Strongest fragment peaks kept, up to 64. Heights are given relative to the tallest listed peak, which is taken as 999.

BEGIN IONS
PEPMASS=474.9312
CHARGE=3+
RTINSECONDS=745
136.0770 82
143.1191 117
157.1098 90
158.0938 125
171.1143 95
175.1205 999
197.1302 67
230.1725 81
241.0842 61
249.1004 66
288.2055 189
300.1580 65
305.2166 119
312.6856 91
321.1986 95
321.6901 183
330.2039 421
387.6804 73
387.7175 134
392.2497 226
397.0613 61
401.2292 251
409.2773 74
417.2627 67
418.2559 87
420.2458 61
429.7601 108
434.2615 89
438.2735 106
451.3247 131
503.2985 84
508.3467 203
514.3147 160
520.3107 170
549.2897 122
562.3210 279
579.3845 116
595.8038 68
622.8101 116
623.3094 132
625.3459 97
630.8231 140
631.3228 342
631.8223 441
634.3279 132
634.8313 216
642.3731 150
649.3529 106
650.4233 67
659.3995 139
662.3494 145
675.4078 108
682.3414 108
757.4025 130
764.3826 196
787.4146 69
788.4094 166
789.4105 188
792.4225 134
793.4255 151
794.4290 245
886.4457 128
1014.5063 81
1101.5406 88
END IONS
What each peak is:
y_1-H2O 157.1098
y_1-NH3 158.0938
y_1 175.1205
cleaved tag 305.2166
y_5-H2O++ 321.1986
y_5-NH3++ 321.6901
y_5++ 330.2039
y_6++ 387.7175
b_1 392.2497
y_3-NH3 401.2292
y_3 418.2559
y_4-NH3 514.3147
b_2 520.3107
y_5-NH3 642.3731
b_3 649.3529
y_5 659.3995
y_6-NH3 757.4025
b_4 764.3826
y_7-NH3 886.4457
y_8-NH3 1014.5063
Top hit: [+304.2071]-SQEDQLSRR
Reliability: high
Chemical formula: C51[13C]7H100N18[15N]2O21
Monoisotopic mass: 1421.7547 Da
Precursor error: +11.9 ppm
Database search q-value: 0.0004
From protein: Charged multivesicular body protein 1a (Chmp1a, Q921W0)
Residues whose order the peaks leave open: Q5-L6, S7-R8

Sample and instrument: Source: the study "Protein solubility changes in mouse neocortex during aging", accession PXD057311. Material from Mus musculus was analysed. Proteins were proteolysed with trypsin. Mass spectrometer Orbitrap Exploris 480, fragmentation HCD.